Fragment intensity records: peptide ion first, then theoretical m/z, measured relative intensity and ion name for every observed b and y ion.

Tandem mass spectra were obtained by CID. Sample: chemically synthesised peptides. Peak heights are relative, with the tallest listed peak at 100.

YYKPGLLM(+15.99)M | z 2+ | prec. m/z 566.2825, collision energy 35
<peaks>
297.094 = 10 y2
327.134 = 28 b2
410.178 = 10 y3
455.229 = 17 b3
484.751 = 1 y8^2
491.757 = 34 b8^2
523.262 = 1 y4
552.282 = 1 b4
677.336 = 100 y6
722.387 = 13 b6
805.431 = 86 y7
835.471 = 17 b7
968.494 = 5 y8
982.507 = 8 b8
</peaks>

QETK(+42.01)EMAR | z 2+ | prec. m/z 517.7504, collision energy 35
<peaks>
175.119 = 25 y1
246.156 = 54 y2
253.623 = 4 y4^2
258.108 = 13 b2
329.656 = 5 b5^2
338.676 = 13 y5^2
359.156 = 13 b3
377.197 = 65 y3
389.200 = 62 y6^2
395.176 = 2 b6^2
430.695 = 3 b7^2
453.721 = 3 y7^2
506.239 = 100 y4
529.262 = 2 b4
658.304 = 3 b5
676.345 = 18 y5
777.392 = 28 y6
789.345 = 6 b6
860.382 = 5 b7
906.435 = 4 y7
</peaks>

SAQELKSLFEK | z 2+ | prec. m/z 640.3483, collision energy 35
<peaks>
276.155 = 10 y2
287.135 = 8 b3
312.174 = 7 y5^2
329.182 = 2 b6^2
416.178 = 20 b4
423.224 = 28 y3
429.240 = 3 b8^2
432.763 = 5 y7^2
497.284 = 2 y8^2
502.774 = 2 b9^2
529.262 = 20 b5
536.308 = 16 y4
561.314 = 49 y9^2
567.295 = 8 b10^2
596.832 = 38 y10^2
623.340 = 100 y5
657.357 = 3 b6
744.389 = 10 b7
751.435 = 64 y6
857.473 = 15 b8
864.519 = 54 y7
993.562 = 36 y8
1004.541 = 18 b9
1121.620 = 8 y9
1133.584 = 25 b10
</peaks>

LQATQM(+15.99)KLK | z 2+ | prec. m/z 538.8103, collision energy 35
<peaks>
242.150 = 43 b2
260.197 = 7 y2
313.187 = 13 b3
388.292 = 5 y3
409.215 = 7 b7^2
414.235 = 5 b4
418.239 = 14 y7^2
465.758 = 4 b8^2
482.268 = 24 y8^2
663.386 = 9 y5
689.329 = 8 b6
764.433 = 28 y6
817.424 = 18 b7
835.471 = 100 y7
930.508 = 24 b8
</peaks>